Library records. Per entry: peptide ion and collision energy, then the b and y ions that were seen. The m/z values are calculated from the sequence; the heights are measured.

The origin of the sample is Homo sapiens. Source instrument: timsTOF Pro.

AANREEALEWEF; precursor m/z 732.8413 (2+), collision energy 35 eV
295.129 87 y2
481.208 32 y3
542.268 36 b5
610.251 35 y4
671.311 100 b6
723.335 35 y5
742.348 74 b7
794.372 21 y6
855.432 36 b8
923.415 10 y7
984.474 75 b9
1170.554 64 b10
1299.596 19 b11

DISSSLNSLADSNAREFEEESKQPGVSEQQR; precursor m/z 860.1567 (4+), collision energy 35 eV
229.118 21 b2
316.150 44 b3
402.204 45 y7++
403.182 72 b4
431.236 37 y3
450.730 56 y8++
490.214 41 b5
514.760 38 y9++
560.279 54 y4
603.298 45 b6
622.323 35 y11++
647.311 100 y5
717.341 50 b7
746.379 49 y6
803.401 66 y7
804.373 44 b8
900.453 58 y8
904.427 47 b17++
917.457 31 b9
953.943 83 y16++
968.948 47 b18++
1028.512 16 y9
1168.049 26 y20++
1318.109 15 b24++

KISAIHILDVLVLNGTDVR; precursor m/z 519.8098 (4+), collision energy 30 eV
274.145 49 y5++
274.187 45 y2
325.703 78 b6++
382.245 47 b7++
389.214 37 y3
400.255 34 b4
490.262 46 y4
496.300 100 b9++
513.340 40 b5
545.835 46 b10++
547.283 37 y5
602.377 41 b11++
650.398 31 b6
661.326 73 y6
763.482 24 b7
774.410 33 y7
876.567 27 b8
991.594 18 b9
1090.662 27 b10

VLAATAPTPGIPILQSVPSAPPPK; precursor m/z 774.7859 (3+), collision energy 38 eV
244.166 47 y2
284.197 23 b3
341.218 47 y3
347.200 55 y7++
438.271 100 y4
440.250 55 y9++
456.282 48 b5
509.308 45 y5
527.319 65 b6
624.372 32 b7
665.890 33 y13++
693.393 94 y7
725.419 56 b8
792.461 24 y8
879.493 20 y9
898.519 23 y18++
992.578 51 b11
1007.552 29 y10
1089.630 15 b12
1120.636 31 y11
1330.773 35 y13

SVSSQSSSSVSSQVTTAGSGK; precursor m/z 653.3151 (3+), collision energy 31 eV
204.134 100 y2
291.166 61 y3
348.188 42 y4
419.225 30 y5
489.230 44 b5
520.273 36 y6
621.320 80 y7
720.389 36 y8
750.326 37 b8
848.447 63 y9
935.479 49 y10
1022.511 64 y11

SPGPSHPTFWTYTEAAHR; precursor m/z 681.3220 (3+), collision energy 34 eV
339.166 35 b4
342.675 64 y6++
381.182 43 b8++
383.215 30 y3
424.206 62 y7++
454.252 55 y4
454.717 30 b9++
474.730 27 y8++
547.756 27 b10++
563.257 29 b6
567.770 38 y9++
583.295 76 y5
598.280 37 b11++
641.304 27 y10++
679.812 16 b12++
684.342 100 y6
730.336 47 b13++
740.354 27 y12++
761.358 30 b8
830.376 20 b15++
847.406 31 y7
900.926 19 y15++
908.426 33 b9
929.437 22 y16++
948.453 41 y8
1094.505 15 b10
1134.533 16 y9
1195.553 17 b11
1358.616 17 b12

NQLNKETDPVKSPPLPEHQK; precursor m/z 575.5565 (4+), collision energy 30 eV
275.171 80 y2
319.666 58 y5++
356.193 44 b3
376.208 31 y6++
412.230 24 y3
473.261 59 y8++
516.777 100 y9++
541.273 60 y4
638.326 88 y5
726.378 58 b13++
727.373 72 b6
751.410 46 y6
828.421 44 b7
831.446 50 b15++
848.462 28 y7
943.448 58 b8
945.515 46 y8
1040.501 74 b9
1160.642 46 y10

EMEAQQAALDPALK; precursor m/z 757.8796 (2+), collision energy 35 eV
260.197 27 y2
261.090 46 b2
390.133 32 b3
428.287 100 y4
461.170 35 b4
543.314 19 y5
589.229 22 b5
656.398 30 y6
717.287 41 b6
727.435 32 y7
788.324 22 b7
798.472 47 y8
859.361 20 b8
926.531 39 y9
1054.589 53 y10
1087.472 16 b10
1125.626 28 y11
1254.669 7 y12

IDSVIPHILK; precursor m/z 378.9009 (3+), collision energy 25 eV
373.281 85 y3
510.340 58 y4
607.393 48 y5
720.477 47 y6
906.577 100 y8